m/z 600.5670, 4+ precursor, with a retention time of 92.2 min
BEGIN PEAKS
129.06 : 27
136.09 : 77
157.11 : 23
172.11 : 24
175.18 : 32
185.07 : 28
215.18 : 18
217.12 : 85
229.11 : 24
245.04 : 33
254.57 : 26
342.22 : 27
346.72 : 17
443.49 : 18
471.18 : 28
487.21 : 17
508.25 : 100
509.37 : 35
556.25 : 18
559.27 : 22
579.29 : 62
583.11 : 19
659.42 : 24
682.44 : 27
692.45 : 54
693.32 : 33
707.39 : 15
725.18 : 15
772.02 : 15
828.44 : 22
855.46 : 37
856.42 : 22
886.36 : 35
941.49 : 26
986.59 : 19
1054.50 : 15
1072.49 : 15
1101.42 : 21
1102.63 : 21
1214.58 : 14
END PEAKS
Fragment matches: 175.18 = y1 +R | 508.25 = y4 +PHV | 254.57 = y4++ | 579.29 = y5 +A | 692.45 = y6 +L | 346.72 = y6++ | 855.46 = y7 +Y | 986.59 = y8 +M | 1101.42 = y9 +D | 1214.58 = y10 +L | 443.49 = y11+++ +L | 245.04 = b2 +ML | 1072.49 = b9 | 707.39 = b12++ +LLD | 157.11 = y1-H2O | 342.22 = b3-H2O | 471.18 = b4-H2O | 828.44 = b7-NH3 | 941.49 = b8-H2O | 217.12 = a2 | 1054.50 = b9-H2O or b18-H2O++ | 136.09 = imm. Y | 509.37 = y4 13C | 856.42 = y7 13C
Peptide: MLDEIKDNLLLDMYLAPHVR
Certainty: near certain
Elemental formula: C107H175N27O31S2 | Theoretical neutral mass: 2398.2389 Da | Precursor mass error: +0.0 ppm | Share of listed intensity explained: 69% | Bond coverage: 10 of 19 | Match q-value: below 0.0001 | Order not shown by the fragments: M1-L2, D3-L9, P17-V19

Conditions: Source species: Xenopus laevis. Sample conditions: material: egg extract; extract: biotinylated H3.3 N-terminal tail peptide pull-down, streptavidin beads. Cleaved with trypsin. Data were collected with HCD fragmentation on Orbitrap Fusion. Fragment masses are of low resolution, good to about 0.5 m/z.